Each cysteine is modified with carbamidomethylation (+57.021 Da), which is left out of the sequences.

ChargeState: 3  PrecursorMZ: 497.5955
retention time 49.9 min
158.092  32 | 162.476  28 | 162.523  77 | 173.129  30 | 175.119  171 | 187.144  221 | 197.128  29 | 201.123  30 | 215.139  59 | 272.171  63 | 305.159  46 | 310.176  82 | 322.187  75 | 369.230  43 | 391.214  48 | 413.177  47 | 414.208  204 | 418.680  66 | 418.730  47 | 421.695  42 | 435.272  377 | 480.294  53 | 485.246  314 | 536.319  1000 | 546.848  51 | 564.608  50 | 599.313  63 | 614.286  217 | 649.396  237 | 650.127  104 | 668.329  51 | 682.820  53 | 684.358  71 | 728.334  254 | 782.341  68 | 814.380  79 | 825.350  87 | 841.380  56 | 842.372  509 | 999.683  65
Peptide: RQEAENNLTLFR
Assignment confidence: 0.99
Formula: C63H103N21O21; Calculated mass: 1489.7637 Da; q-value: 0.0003
Peak identities: y1-17 = 158.092, y1 = 175.119, internal-LT-28 = 187.144, internal-LT-18 = 197.128, internal-LT = 215.139, y2-17 = 305.159, y2 = 322.187, b7-17^2 = 413.177, b3 = 414.208, b7^2 = 421.695, y3 = 435.272, b4 = 485.246, y4 = 536.319, b5 = 614.286, y5 = 649.396, b6 = 728.334, a7 = 814.380, b7-17 = 825.350, b7 = 842.372

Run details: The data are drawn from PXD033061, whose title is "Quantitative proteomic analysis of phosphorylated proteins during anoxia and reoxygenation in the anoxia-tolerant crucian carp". The sample material stems from Carassius carassius. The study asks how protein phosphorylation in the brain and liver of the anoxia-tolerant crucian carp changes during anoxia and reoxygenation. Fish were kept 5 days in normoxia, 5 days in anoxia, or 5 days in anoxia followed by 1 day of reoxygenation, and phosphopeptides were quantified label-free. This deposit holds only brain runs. Sample conditions: material: brain; extract: phosphopeptides (TiO2 enrichment). Enzyme used for proteolysis: trypsin. MS/MS acquired on Q Exactive.